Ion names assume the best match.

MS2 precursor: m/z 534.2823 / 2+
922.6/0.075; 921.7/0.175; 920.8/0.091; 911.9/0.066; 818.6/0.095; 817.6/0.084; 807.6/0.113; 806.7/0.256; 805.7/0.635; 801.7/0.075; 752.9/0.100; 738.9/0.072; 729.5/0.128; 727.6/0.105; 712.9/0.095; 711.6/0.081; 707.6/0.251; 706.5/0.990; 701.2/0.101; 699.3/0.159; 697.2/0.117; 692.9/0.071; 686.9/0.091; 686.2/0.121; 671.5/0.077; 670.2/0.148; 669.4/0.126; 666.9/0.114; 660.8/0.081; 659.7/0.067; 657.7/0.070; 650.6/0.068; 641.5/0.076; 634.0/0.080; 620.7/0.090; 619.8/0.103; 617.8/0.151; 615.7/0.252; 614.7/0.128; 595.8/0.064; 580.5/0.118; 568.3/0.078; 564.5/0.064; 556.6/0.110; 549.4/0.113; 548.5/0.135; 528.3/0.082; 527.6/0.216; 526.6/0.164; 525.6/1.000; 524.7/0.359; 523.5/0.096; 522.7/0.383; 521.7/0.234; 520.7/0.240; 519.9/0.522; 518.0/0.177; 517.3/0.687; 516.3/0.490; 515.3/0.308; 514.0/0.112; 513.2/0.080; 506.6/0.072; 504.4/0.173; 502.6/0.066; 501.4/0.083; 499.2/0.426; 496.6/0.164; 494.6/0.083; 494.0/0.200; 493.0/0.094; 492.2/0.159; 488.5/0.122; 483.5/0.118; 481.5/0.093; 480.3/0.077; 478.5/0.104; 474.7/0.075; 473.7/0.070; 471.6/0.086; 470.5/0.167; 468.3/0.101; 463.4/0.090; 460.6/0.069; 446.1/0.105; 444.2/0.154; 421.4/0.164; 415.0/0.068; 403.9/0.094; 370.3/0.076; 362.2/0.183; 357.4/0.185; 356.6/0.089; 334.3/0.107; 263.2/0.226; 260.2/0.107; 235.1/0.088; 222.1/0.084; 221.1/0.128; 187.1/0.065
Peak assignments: y2+ at 260.2 | y3+ at 357.4 | y5+ at 706.5 | y6+ at 805.7 | y7+ at 920.8 | b2+ at 263.2 | b3+ at 362.2 | b4+ at 548.5 | b7+ at 921.7 | a2+ at 235.1 | a3+ at 334.3 | precursor-H2O++ at 525.6 | y5+ isotope at 707.6 | y6+ isotope at 806.7 | b7+ isotope at 922.6
Ranking:
1) FDVWYPIK, probability 99%
PTMs: none
Chemical formula: C55H74N10O12
Precursor error: +1.2 ppm
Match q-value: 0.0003
From protein: Alpha-1,4 glucan phosphorylase (PHS1, D8SZZ5)
Protein positions: 184-191
Taxon: Selaginella moellendorffii

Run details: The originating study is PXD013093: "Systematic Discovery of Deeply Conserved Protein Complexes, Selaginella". Sample: Selaginella moellendorffii. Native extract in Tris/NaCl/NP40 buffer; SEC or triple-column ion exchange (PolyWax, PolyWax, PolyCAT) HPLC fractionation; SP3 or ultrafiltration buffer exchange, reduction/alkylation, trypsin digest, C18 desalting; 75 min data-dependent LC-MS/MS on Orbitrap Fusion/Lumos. Sample conditions: run type: fraction series; material: green tissue; extract: native protein extract, size exclusion chromatography; fraction: SEC fraction 06. The proteins were cleaved with trypsin. What were the spectra measured on? Orbitrap Fusion Lumos. Expect fragment mass errors of up to 0.5 m/z.